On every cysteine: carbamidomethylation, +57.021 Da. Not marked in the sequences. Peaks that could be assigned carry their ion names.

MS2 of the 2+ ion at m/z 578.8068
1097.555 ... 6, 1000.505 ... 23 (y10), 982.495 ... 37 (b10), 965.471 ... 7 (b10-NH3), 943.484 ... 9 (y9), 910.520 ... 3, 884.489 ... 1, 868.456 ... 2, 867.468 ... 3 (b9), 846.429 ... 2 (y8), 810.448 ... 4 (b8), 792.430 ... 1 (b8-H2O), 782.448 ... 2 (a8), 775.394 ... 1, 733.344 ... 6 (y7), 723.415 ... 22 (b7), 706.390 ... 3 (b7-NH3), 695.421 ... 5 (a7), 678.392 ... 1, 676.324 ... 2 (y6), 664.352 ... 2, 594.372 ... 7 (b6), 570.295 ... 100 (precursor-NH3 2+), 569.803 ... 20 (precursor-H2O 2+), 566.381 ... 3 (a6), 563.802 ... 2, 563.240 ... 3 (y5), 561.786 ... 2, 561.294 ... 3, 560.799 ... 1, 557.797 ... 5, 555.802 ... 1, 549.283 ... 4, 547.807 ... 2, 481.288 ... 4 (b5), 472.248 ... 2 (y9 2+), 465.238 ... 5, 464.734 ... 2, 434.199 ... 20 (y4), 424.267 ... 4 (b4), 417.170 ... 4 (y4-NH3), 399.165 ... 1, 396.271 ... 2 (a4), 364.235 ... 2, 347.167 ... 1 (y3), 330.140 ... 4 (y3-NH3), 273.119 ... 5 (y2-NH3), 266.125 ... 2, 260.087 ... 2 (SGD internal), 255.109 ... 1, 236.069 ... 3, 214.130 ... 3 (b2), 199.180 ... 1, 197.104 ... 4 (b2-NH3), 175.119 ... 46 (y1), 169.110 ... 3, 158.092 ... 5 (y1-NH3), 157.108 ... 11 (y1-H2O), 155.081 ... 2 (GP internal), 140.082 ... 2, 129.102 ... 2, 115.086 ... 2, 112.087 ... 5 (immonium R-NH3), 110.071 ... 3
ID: RGPLGLESGDR (confidence 0.99)
Modified residues: none; Formula: C47H81N17O17; Monoisotopic mass: 1155.5996 Da; Precursor mass error: -0.5 ppm; Share of listed intensity explained: 86%; Cleavages seen: 10 of 10; Precursor neutral mass: 1155.599 Da; Stretches of unproven order: none

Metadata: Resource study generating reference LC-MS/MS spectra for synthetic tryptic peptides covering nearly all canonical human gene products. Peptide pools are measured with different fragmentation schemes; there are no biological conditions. Which fragmentation method? HCD. No biological sample was used; the peptides were synthesised.